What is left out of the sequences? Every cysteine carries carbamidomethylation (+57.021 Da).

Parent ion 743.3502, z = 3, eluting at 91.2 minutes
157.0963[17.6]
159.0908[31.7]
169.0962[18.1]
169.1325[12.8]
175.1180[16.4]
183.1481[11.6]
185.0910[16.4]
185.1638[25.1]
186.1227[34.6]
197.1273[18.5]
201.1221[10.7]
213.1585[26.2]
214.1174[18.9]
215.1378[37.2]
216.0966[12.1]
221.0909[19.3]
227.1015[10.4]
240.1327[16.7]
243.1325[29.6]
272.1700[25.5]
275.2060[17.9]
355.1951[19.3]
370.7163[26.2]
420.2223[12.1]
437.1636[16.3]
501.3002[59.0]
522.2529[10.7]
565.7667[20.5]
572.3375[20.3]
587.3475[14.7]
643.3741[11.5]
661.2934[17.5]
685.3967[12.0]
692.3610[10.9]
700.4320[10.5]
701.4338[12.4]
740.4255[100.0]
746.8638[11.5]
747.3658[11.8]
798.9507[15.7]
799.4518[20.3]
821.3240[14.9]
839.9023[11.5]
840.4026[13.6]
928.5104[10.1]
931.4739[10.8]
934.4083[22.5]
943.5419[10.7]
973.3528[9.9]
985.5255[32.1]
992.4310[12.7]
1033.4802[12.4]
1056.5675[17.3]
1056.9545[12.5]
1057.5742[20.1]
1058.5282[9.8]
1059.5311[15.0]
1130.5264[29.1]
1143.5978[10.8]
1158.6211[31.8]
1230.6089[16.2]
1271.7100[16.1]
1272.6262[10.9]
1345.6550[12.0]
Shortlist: {"YGTDLWFDSSAGSTPAAPEKK": "good, 90%"}
Modified residues: none
Formula: C100H146N24O34
Monoisotopic mass: 2227.0433 Da
Error: -6.5 ppm
Explained intensity: 41%
Protein: ADP-ribosylation factor GTPase-activating protein 2 (ARFGAP2, A0A671XEL3)
Protein positions: 129-149
Measured neutral mass: 2227.029 Da
Fragment assignments:
275.2060	y2
501.3002	y4
572.3375	y5
643.3741	y6
740.4255	y7
370.7163	y7++
928.5104	y9
985.5255	y10
1056.5675	y11
1143.5978	y12
1345.6550	y14
746.8638	y15++
839.9023	y16++
221.0909	b2
437.1636	b4
216.0966	int(SAG)
240.1327	int(PAA)
355.1951	int(PEK)
159.0908	Imm-W
747.3658	y15++ M+1
840.4026	y16++ M+1
1057.5742	y11 M+1

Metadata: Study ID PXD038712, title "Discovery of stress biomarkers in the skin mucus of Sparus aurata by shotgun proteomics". Taxon: Sparus aurata. Sample conditions: material: skin mucus; treatment: hypoxia. Digestion enzyme: trypsin. Instrument | Q Exactive.